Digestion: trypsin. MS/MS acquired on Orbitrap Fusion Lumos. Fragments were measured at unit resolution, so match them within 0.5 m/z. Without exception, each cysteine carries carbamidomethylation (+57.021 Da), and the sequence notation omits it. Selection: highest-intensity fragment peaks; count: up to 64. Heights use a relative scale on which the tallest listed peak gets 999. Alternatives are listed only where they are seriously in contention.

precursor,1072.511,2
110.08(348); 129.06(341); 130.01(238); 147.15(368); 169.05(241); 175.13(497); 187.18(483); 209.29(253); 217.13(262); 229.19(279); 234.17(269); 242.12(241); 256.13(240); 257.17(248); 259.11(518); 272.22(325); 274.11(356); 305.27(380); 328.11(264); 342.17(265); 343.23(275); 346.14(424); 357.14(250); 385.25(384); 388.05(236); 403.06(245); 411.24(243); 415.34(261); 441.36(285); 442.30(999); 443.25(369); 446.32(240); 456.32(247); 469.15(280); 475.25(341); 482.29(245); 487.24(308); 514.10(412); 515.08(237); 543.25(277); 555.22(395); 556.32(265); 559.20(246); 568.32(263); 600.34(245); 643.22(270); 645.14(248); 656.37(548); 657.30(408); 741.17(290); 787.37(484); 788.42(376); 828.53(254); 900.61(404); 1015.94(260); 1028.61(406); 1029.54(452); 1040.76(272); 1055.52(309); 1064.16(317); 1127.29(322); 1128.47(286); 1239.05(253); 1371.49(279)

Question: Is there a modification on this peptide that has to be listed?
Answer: No, none to report.

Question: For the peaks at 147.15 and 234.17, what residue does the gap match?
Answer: Gap 87.02: serine (S), residue mass 87.03.

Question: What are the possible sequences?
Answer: GESEEELDQVQLMTLHASK, probability 0.99

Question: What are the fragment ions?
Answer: imm. H 110.08 | y1-H2O 129.06 | y1 147.15 | b2-H2O 169.05 | b2 187.18 | y2-NH3 217.13 | y2 234.17 | b3-H2O 256.13 | b3 274.11 | y3 305.27 | b4-H2O 385.25 | b4 403.06 | y4 442.30 | y4 13C 443.25 | y5 555.22 | b6-H2O 643.22 | y6 656.37 | y7 787.37 | y8 900.61 | y9 1028.61